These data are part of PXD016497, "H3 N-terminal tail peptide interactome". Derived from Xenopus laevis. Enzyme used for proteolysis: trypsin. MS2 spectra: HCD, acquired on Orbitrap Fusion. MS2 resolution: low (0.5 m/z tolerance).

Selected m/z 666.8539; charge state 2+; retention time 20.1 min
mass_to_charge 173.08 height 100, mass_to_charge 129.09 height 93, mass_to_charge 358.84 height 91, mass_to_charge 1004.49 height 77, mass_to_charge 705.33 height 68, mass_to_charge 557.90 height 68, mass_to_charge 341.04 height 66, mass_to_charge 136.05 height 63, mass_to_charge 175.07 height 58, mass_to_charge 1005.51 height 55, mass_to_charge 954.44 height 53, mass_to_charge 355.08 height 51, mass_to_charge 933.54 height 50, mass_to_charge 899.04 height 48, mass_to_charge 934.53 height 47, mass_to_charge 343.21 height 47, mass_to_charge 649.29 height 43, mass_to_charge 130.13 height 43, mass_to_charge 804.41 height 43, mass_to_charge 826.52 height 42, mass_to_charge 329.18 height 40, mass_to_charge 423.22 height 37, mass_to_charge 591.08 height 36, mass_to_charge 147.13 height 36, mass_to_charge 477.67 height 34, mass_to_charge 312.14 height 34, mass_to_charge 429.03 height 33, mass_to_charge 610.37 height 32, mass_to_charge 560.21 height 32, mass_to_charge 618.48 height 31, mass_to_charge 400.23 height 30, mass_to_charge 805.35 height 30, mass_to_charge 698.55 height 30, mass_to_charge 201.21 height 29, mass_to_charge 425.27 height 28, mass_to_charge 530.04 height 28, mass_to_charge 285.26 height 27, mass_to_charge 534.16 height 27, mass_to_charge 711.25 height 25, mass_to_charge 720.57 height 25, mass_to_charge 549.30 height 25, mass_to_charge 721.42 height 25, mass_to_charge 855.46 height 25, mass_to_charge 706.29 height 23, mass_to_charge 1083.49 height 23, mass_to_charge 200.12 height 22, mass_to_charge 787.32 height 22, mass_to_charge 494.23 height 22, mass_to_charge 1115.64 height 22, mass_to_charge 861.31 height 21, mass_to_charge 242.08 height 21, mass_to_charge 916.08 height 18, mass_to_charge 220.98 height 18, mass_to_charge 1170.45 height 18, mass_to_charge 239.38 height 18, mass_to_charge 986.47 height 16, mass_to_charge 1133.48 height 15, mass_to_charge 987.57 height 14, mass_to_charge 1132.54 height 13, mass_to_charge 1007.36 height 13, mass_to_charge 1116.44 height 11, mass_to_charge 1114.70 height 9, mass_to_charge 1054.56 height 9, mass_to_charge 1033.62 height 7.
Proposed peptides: {"SLQAEVSSSTPVK": "high"}
Monoisotopic mass: 1331.6933 Da
Explained intensity: 36%
Cleavages seen: 8 of 12
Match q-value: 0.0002
Stretches of unproven order: S1-L2, S8-T10, P11-V12
Fragment annotation: 129.09 is y1-H2O; 147.13 is y1; 173.08 is a2; 201.21 is b2; 312.14 is b3-NH3; 329.18 is b3; 343.21 is y3; 400.23 is b4; 618.48 is y6; 705.33 is y7; 706.29 is y7+i; 787.32 is y8-NH3; 804.41 is y8; 933.54 is y9; 986.47 is y10-H2O; 1004.49 is y10; 1005.51 is y10+i; 1132.54 is y11